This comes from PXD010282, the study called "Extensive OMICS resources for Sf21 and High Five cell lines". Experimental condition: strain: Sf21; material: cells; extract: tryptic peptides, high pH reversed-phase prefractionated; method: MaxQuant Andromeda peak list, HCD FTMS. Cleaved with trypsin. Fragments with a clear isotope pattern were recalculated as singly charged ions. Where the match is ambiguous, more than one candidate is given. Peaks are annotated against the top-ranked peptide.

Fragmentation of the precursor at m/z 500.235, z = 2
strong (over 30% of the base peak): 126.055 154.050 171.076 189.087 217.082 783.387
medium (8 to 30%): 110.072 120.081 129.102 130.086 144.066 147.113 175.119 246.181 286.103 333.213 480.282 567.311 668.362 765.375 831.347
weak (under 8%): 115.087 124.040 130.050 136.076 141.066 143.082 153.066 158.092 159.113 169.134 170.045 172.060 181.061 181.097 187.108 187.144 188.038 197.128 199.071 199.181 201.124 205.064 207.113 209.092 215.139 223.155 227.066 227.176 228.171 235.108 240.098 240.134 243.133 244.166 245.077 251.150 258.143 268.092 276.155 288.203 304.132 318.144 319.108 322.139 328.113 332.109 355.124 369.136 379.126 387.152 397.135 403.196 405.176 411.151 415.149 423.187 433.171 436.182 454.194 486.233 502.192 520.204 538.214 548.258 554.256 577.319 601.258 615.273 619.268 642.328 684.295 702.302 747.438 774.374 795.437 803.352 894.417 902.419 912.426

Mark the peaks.
y1 = 147.113, y2 = 246.181, y3 = 333.213, y4 = 480.282, y5 = 567.311, y6 = 668.362, y7 = 783.387, y8 = 912.426, b2 = 217.082, b3 = 332.109, y1-H2O = 129.102, y1-NH3 = 130.086, y2-H2O = 228.171, y7-H2O = 765.375, y8-H2O = 894.417, b2-H2O = 199.071, b4-H2O = 415.149, a2 = 189.087, int SV-CO = 159.113, int SV = 187.108, int SF-CO = 207.113, int ED-H2O = 227.066, int SF = 235.108, int ED = 245.077, int SFS = 322.139, int TSFS = 423.187, Imm-F = 120.081

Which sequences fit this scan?
SEDTSFSVK [confident]

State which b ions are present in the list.
b2 and b3.

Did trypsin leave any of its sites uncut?
Count: 0.

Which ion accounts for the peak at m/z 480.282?
Peak m/z 480.282 -> y4: the last 4 residues (FSVK), charge 1+.

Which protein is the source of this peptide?
Defective in cullin neddylation protein (LOC118276190, A0A9R0EQ51, Spodoptera frugiperda), residues 53 to 61 (shared; other genes: 2).